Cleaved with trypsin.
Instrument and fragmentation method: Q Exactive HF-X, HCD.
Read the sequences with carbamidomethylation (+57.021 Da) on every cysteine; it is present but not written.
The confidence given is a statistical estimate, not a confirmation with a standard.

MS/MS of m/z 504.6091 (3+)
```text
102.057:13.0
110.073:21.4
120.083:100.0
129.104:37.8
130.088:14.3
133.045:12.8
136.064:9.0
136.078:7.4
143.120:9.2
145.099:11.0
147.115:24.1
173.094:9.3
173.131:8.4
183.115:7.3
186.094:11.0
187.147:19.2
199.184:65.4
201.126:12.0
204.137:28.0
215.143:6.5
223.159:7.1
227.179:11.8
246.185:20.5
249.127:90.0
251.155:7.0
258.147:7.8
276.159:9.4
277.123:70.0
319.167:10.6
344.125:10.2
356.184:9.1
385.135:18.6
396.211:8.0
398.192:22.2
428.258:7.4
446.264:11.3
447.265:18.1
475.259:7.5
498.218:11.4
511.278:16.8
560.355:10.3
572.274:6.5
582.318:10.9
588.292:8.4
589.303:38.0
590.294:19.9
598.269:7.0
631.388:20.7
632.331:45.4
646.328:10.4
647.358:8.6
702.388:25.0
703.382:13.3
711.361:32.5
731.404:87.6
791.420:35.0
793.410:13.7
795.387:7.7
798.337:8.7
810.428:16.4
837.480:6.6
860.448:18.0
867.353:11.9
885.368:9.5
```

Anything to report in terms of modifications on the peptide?
Yes, the peptide has oxidation on M2.

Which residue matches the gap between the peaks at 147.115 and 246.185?
The difference is 99.070, which corresponds to valine (V), residue mass 99.068.

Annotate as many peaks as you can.
y5	589.30
y1-H2O	129.10
b6	711.36
y6	702.39
y1	147.12
b3	398.19
immonium H	110.07
y2	246.19
b4	511.28
b7	810.43
y1-NH3	130.09
immonium E	102.06
b5	582.32
b6++	356.18
b6-CH4SO	647.36
y4	475.26
y5-NH3	572.27

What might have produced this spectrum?
IM(ox)HIAEVLNNDVK
Match confidence: 0.99

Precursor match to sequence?
Theoretical m/z 504.6011; mass error +15.9 ppm.

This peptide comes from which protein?
Iron-sulfur oxidase component (lutA, A0A1D2K8Z4, Brochothrix thermosphacta), residues 228 to 240.

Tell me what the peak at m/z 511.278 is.
The ion observed at m/z 511.278 is b4. It represents the first 4 residues (IMHI), charge 1+.

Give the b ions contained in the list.
b3, b4, b5, b6 and b7.